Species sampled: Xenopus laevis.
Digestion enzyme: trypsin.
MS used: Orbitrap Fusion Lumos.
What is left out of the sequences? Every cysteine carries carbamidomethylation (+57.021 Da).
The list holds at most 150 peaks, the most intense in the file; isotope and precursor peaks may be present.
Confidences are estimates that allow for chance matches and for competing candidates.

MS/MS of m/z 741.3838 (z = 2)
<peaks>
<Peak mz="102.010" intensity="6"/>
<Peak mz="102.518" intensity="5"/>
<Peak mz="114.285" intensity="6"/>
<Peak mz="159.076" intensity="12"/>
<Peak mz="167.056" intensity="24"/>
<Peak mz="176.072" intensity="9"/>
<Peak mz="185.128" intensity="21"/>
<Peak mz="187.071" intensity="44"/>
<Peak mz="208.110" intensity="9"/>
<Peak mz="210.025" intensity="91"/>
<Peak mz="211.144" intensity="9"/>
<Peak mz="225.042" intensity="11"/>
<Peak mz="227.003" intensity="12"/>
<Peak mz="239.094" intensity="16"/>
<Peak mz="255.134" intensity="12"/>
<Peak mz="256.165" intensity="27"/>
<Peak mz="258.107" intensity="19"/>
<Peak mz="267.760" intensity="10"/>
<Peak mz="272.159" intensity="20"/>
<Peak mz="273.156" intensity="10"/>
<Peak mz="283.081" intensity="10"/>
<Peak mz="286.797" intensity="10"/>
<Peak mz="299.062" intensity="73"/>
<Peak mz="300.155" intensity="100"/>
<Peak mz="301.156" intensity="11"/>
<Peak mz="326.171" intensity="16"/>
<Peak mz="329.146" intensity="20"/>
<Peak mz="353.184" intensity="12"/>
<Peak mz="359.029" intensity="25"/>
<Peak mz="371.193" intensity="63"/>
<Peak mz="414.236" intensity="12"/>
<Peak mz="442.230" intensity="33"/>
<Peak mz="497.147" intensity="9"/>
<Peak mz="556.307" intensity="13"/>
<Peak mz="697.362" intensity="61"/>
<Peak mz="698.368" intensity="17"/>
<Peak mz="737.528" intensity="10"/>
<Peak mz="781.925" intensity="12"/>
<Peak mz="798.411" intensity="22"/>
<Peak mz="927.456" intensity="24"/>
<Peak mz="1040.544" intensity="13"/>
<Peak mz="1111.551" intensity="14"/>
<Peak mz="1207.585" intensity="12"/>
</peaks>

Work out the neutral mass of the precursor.
1480.753 Da [(m/z − 1.00728) × 2].

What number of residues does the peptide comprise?
Peptide length = 15 residues.

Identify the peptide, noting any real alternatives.
  DALAALETPGGPNQK: very high, 99%

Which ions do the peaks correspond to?
a2	159.076
internal-AL	185.128
b2	187.071
internal-ALA	256.165
a3	272.159
b3	300.155
b3 M+1	301.156
b4-H2O	353.184
b4	371.193
a5	414.236
b5	442.230
y7	697.362
y7 M+1	698.368
y8	798.411
y9	927.456
y10	1040.544
b13	1207.585

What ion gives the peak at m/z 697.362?
m/z 697.362 is assigned as y7, that is, the last 7 residues (PGGPNQK), charge 1+.

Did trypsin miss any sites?
Zero.